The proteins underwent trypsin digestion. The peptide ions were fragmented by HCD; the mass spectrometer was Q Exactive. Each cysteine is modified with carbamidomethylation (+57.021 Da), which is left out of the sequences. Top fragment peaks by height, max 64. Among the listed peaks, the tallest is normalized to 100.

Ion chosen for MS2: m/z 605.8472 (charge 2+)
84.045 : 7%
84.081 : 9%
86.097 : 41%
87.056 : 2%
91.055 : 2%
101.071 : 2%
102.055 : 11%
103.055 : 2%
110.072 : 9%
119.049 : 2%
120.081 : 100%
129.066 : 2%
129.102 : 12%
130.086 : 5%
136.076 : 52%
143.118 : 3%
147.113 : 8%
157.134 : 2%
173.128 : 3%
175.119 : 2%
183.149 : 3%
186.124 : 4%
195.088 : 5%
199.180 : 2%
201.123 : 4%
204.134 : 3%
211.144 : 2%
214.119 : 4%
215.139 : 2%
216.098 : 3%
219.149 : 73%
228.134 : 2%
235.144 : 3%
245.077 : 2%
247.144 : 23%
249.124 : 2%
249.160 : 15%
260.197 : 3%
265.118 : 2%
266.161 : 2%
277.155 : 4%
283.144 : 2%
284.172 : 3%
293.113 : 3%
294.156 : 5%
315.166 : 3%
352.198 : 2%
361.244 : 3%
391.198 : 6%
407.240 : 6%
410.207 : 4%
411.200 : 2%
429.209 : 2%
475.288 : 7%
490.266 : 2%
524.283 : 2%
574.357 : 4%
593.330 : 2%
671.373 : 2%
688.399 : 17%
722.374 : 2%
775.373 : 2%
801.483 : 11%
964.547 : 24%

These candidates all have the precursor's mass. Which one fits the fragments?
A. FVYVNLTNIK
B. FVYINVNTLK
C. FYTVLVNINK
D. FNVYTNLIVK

FVYINVNTLK, candidate B. Looking at matched b and y ions, we get 7 for A, 10 for B, 1 for C and 2 for D.

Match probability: 99%
Annotated peaks: {"120.081": "F immonium", "219.149": "a2", "136.076": "Y immonium", "86.097": "L/I immonium", "964.547": "y8", "247.144": "b2", "688.399": "y6", "249.160": "int YI-CO", "129.102": "y1-H2O", "801.483": "y7", "84.081": "K-NH3 immonium", "147.113": "y1", "475.288": "y4", "391.198": "int YIN", "130.086": "y1-NH3", "574.357": "y5", "277.155": "int YI", "186.124": "int NV-CO", "410.207": "b3", "214.119": "int NV", "361.244": "y3", "216.098": "int NT", "260.197": "y2", "315.166": "int VNT", "87.056": "N immonium", "228.134": "int IN", "429.209": "int NVNT", "215.139": "int TL", "490.266": "int VYIN", "671.373": "y6-NH3"}